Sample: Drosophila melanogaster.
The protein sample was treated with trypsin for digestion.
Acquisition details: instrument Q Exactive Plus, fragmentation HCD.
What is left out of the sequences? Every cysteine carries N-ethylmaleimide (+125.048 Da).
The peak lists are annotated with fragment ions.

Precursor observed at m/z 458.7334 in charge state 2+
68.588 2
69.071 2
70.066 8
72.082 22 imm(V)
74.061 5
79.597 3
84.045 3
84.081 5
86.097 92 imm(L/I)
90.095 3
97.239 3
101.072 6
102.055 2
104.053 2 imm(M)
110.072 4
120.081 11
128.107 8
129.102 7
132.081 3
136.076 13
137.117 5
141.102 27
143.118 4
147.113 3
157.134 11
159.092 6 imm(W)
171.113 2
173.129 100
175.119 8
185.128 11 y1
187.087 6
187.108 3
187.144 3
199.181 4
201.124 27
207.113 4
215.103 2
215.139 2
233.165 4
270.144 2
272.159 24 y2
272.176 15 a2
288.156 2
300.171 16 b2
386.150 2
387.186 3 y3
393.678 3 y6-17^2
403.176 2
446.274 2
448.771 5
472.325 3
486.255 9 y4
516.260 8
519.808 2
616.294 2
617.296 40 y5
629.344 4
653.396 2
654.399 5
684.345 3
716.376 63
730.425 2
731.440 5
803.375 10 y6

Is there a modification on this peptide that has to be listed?
Modified: yes (a heavy SILAC label on R7).

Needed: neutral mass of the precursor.
Evaluating 2 × (m/z − 1.00728) gives 915.452 Da.

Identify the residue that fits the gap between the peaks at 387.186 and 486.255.
Here the gap is 99.069, a match for valine (V) with its residue mass of 99.068.

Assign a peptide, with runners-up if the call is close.
IWMVDSR[Label:13C(6)15N(4)]
Estimated confidence: 99%
Not ruled out: none

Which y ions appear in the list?
y1, y2, y3, y4, y5 and y6.

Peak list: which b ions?
b2.